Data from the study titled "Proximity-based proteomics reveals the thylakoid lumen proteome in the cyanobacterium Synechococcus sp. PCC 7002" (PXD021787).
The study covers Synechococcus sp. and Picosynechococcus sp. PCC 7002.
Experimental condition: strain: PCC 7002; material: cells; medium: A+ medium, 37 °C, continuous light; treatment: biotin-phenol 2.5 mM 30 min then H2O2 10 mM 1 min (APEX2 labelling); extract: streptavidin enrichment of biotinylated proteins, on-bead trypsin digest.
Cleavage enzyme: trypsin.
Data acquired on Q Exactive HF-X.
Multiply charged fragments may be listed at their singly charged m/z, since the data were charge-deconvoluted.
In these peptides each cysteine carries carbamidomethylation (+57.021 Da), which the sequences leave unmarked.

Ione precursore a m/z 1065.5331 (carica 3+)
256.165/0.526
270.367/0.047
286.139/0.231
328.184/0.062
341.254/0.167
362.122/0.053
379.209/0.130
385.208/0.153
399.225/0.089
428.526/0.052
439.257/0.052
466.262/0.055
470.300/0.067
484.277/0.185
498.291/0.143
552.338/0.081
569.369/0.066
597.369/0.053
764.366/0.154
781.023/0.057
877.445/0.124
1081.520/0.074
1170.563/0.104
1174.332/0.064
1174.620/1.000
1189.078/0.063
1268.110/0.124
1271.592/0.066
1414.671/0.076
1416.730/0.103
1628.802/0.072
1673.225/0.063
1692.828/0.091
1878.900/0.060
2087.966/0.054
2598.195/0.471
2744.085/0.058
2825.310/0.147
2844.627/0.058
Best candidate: VVGIDLGTTNSCVSVM(ox)EGGKPTVIANAEGFR
Match confidence: fairly confident, 90%
Monoisotopic mass: 3193.5747 Da | Matched intensity: 63% | Backbone bonds with an ion: 8 of 30 | Stretches of unproven order: V1-G3, I4-D5, G7-V15, M16-K20, P21-V23, A25-E28, G29-R31
Peak annotations: y11 at 1174.620, b3 at 256.165, y25 at 2598.195, int(GID) at 286.139, b5 at 484.277, y7 at 764.366, int(VGID) at 385.208, y3 at 379.209, y8 at 877.445, y16 at 1692.828, int(GIDL) at 399.225, a6 at 569.369, b5-H2O at 466.262, b6 at 597.369